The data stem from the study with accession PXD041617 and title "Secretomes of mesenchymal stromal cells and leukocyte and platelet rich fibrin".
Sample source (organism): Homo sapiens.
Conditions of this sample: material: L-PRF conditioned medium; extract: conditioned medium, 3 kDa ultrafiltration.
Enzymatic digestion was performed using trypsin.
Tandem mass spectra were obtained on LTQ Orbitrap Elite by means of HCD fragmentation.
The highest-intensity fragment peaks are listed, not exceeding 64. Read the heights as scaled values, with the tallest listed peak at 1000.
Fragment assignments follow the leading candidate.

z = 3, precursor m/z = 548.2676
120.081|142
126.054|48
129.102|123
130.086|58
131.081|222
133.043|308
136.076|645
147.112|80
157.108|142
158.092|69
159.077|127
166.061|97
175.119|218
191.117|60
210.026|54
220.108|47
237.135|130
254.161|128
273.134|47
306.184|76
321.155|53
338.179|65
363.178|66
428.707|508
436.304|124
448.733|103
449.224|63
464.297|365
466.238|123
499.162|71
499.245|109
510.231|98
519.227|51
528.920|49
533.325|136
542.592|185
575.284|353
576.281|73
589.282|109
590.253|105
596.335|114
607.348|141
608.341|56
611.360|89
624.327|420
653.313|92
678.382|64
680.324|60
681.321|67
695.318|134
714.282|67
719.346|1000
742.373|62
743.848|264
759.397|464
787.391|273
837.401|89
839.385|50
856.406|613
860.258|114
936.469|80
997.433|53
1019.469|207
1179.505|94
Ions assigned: 175.12 = y1 | 338.18 = y2 | 466.24 = y3 | 719.35 = y6 | 856.41 = y7 | 428.71 = y7^2 | 1019.47 = y8 | 1179.51 = y9 | 590.25 = y9^2 | 695.32 = y11^2 | 743.85 = y12^2 | 254.16 = b2 | 464.30 = b4 | 624.33 = b5 | 787.39 = b6 | 589.28 = b10^2 | 653.31 = b11^2 | 157.11 = y1-H2O | 158.09 = y1-NH3 | 321.16 = y2-NH3 | 839.39 = y7-NH3 | 237.14 = b2-NH3 | 436.30 = a4 | 596.34 = a5 | 759.40 = a6 | 542.59 = precursor-NH3^3 | 133.04 = imm C(cam) | 136.08 = imm Y
Ranked matches:
- RPPLC(cam)YHN(-nh3)GVQYR (likely, 70%)
Neutral mass: 1641.781 Da